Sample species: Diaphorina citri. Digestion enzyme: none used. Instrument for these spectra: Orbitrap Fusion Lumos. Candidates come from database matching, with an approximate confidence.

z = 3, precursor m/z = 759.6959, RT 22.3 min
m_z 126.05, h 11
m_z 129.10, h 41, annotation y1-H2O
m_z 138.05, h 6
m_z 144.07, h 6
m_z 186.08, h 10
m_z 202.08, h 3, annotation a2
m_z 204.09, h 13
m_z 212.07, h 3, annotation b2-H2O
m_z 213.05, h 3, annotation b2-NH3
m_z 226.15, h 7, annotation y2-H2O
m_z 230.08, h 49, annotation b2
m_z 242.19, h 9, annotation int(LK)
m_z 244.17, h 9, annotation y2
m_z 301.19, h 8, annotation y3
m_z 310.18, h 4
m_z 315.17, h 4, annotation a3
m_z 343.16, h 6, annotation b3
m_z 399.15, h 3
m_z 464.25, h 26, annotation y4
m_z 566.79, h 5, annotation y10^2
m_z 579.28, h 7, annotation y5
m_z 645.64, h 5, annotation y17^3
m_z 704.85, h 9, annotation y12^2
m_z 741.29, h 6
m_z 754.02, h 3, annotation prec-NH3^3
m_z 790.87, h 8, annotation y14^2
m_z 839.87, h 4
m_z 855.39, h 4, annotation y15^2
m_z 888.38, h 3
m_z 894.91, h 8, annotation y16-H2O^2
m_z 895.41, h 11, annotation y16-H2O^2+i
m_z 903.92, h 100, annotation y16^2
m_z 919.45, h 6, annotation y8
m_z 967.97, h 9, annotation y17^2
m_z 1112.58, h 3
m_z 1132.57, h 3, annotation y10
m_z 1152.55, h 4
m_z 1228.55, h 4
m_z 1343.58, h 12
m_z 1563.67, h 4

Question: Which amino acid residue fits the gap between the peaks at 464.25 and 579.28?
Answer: The gap equals 115.03 and corresponds to aspartate (D), which has a residue mass of 115.03.

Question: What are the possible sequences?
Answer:
1. DNLKPEGDFEGRPKDDYGPK [almost certain]